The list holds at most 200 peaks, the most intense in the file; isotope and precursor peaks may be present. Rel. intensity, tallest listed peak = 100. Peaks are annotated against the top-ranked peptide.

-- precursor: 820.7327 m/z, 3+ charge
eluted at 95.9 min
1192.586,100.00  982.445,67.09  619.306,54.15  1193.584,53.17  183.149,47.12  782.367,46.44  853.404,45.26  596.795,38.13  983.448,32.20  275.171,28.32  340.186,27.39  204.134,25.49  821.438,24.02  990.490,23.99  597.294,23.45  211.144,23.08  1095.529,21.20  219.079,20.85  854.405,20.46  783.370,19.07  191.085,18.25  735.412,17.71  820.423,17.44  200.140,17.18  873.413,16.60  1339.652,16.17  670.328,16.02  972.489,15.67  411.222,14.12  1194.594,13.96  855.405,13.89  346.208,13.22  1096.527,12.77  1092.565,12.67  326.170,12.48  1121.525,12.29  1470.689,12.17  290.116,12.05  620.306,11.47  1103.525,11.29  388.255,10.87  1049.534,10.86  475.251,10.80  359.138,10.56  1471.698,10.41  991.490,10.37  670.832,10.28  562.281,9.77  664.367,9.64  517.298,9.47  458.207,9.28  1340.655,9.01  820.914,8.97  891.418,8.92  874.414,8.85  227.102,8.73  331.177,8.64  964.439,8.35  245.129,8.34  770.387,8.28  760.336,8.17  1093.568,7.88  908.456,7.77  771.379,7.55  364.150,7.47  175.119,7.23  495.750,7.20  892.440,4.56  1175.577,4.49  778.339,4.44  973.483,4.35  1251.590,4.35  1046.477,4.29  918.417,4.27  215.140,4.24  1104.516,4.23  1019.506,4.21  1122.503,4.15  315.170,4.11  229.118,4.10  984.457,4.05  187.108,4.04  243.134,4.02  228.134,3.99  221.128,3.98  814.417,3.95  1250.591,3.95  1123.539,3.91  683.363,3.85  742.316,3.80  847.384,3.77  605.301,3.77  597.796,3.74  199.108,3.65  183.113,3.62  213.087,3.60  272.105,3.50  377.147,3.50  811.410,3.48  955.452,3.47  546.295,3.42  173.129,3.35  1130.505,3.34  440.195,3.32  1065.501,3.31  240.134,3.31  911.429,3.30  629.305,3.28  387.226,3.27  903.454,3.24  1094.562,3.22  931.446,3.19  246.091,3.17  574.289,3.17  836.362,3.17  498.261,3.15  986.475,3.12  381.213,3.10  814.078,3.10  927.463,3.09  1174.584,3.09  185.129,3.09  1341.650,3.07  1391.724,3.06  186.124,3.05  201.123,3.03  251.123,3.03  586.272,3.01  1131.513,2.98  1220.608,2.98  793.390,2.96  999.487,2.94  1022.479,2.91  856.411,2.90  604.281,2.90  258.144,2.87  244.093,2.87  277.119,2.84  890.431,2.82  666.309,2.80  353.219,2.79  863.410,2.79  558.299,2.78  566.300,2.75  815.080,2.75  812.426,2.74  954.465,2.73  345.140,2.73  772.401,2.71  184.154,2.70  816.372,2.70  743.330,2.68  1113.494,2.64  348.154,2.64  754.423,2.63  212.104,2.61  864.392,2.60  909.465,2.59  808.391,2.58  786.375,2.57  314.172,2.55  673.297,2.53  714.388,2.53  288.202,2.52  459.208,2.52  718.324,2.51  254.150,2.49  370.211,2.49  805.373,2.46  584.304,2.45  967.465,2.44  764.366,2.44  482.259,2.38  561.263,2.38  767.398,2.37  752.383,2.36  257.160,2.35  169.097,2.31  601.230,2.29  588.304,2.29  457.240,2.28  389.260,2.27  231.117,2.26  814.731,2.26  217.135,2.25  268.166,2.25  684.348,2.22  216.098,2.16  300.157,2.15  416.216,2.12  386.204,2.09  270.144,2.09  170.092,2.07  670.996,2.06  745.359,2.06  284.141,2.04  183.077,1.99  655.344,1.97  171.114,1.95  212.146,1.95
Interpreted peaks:
275.171 y2
346.208 y3
475.251 y4
562.281 y5
619.306 y6
782.367 y7
853.404 y8
982.445 y9
1095.529 y10
1192.586 y11
596.795 y11++
1339.652 y12
670.328 y12++
1470.689 y13
219.079 b2
290.116 b3
377.147 b4
604.281 b6
778.339 b8
891.418 b9
990.490 b10
1121.525 b11
257.160 y2-H2O
258.144 y2-NH3
457.240 y4-H2O
964.439 y9-H2O
272.105 b3-H2O
359.138 b4-H2O
458.207 b5-H2O
673.297 b7-H2O
873.413 b9-H2O
1103.525 b11-H2O
1250.591 b12-H2O
191.085 a2
814.731 prec-H2O+++
169.097 int SV-H2O
173.129 int SL-CO
183.113 int SL-H2O
183.149 int PI-CO
187.108 int SV
200.140 int VQ-CO
201.123 int SL
211.144 int PI
215.140 int IE-CO
216.098 int QS
228.134 int VQ
231.117 int VM
243.134 int IE
245.129 int FP
314.172 int IEA
340.186 int PIE
345.140 int GSEA
364.150 int EAY
386.204 int ASVQ
411.222 int PIEA
416.216 int QSSL
574.289 int PIEAY
184.154 int PI-CO iso1
212.146 int PI iso1
459.208 b5-H2O iso1
597.294 y11++ iso1
597.796 y11++ iso2
620.306 y6 iso1
670.832 y12++ iso1
783.370 y7 iso1
854.405 y8 iso1
855.405 y8 iso2
856.411 y8 iso3
874.414 b9-H2O iso1
983.448 y9 iso1
984.457 y9 iso2
991.490 b10 iso1
1096.527 y10 iso1
1193.584 y11 iso1
1194.594 y11 iso2
1251.590 b12-H2O iso1
1340.655 y12 iso1
1341.650 y12 iso2
1471.698 y13 iso1
Suggested sequence: SMASVQSSLVMFPIEAYGSEAQK (confident, 99%)
Formula: C107H170N26O36S2 | Error: +2.0 ppm | Bond coverage: 18 of 22 | Source protein: glutaryl-CoA dehydrogenase (ETF) (Pden_4412, A1BAD2) | Location: 107-129 | Observed mass: 2459.176 Da | Residues the ladder does not order: S1-M2, V5-Q6, Q22-K23

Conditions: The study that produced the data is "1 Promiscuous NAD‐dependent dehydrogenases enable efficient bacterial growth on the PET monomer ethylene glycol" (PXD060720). Taxon: Paracoccus denitrificans SD1. The sample: material: cells. The protease here was trypsin. Instrument: Orbitrap Exploris 480 (fragmentation by HCD).